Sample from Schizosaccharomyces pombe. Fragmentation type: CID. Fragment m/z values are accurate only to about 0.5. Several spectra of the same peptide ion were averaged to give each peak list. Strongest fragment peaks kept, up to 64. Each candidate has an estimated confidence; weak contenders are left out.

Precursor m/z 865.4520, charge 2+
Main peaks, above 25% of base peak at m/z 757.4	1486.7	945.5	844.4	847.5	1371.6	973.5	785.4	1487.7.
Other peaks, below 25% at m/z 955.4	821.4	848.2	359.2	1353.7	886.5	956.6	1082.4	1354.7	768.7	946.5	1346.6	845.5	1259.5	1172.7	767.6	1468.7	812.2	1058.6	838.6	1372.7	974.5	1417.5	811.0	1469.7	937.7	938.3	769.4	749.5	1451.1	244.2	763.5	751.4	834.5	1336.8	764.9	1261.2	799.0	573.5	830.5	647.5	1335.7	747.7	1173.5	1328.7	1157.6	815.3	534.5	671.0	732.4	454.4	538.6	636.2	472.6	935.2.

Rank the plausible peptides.
LAQASSNLTSPSTIDPK - 99%

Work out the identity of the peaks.
y2+ at 244.2, y3+ at 359.2, y5+ at 573.5, y7+ at 757.4, b8+ at 785.4, y8+ at 844.4, y8+ iso1 at 845.5, b9+ at 886.5, y9+ at 945.5, y9+ iso1 at 946.5, b10-H2O+ at 955.4, b10-H2O+ iso1 at 956.6, b10+ at 973.5, b10+ iso1 at 974.5, y10+ at 1058.6, b12+ at 1157.6, y11+ at 1172.7, y11+ iso1 at 1173.5, y12+ at 1259.5, y13-H2O+ at 1328.7, y13+ at 1346.6, b14-H2O+ at 1353.7, b14+ at 1371.6, b14+ iso1 at 1372.7, b15-H2O+ at 1468.7, b15+ at 1486.7, b15+ iso1 at 1487.7

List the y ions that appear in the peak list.
y2, y3, y5, y7, y8, y9, y10, y11, y12 and y13.

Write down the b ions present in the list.
b8, b9, b10, b12, b14 and b15.

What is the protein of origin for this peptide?
Pre-mRNA-splicing factor prp1 (prp1, Q12381), residues 224 to 240.

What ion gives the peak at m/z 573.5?
Assignment for m/z 573.5: y5+, i.e. the last 5 residues (TIDPK), charge 1+.